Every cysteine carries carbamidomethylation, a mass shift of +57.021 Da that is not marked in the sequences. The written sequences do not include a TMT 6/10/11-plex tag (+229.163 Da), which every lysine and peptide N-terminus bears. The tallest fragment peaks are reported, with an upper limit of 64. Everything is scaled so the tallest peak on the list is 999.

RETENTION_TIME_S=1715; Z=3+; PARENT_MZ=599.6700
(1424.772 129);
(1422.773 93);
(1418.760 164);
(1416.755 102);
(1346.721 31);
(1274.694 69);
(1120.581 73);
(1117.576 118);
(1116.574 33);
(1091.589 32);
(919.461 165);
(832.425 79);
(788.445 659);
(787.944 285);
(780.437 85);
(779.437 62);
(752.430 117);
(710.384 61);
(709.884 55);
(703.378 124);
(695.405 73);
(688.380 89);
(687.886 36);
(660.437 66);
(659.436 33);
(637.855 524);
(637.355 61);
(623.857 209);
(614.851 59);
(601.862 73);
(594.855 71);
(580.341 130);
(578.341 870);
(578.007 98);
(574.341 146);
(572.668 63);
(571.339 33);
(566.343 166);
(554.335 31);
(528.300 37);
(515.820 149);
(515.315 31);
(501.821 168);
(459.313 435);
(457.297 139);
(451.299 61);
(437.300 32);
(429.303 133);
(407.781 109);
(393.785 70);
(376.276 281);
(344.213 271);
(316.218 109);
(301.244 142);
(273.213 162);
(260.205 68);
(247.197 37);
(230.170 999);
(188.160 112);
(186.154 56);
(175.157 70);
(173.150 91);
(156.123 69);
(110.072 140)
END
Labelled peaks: 376.28 y1 +K; 344.21 b1 +N; 457.30 b2 +L; 407.78 b3(2+) +K; 451.30 b4(2+) +S; 515.82 b5(2+) +E; 580.34 b6(2+) +E; 1274.69 b7 +D; 637.86 b7(2+); 459.31 y2-CH4SO; 574.34 y3-CH4SO; 703.38 y4-CH4SO; 832.43 y5-CH4SO; 919.46 y6-CH4SO; 571.34 b6-H2O(2+); 316.22 a1; 429.30 a2; 578.34 p-CH4SO(3+); 230.17 tag ion
Matches:
* NLKSEEDM(+15.99)K | 0.90
Modified residues: oxidation on M8
Monoisotopic mass: 1795.9958 Da
Mass error: -4.3 ppm
Explained intensity: 52%
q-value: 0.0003
Species: Mus musculus
Order not fixed by the main ion series: none

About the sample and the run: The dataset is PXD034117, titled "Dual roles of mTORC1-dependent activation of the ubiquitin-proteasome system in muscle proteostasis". The sample under study is from Mus musculus. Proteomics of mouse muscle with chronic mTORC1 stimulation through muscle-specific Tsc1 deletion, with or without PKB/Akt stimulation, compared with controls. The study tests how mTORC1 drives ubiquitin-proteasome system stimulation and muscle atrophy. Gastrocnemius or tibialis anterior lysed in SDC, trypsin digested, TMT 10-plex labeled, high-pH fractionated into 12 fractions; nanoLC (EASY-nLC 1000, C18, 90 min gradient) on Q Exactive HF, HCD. Proteolytic enzyme: trypsin. The mass spectrometer was Q Exactive HF.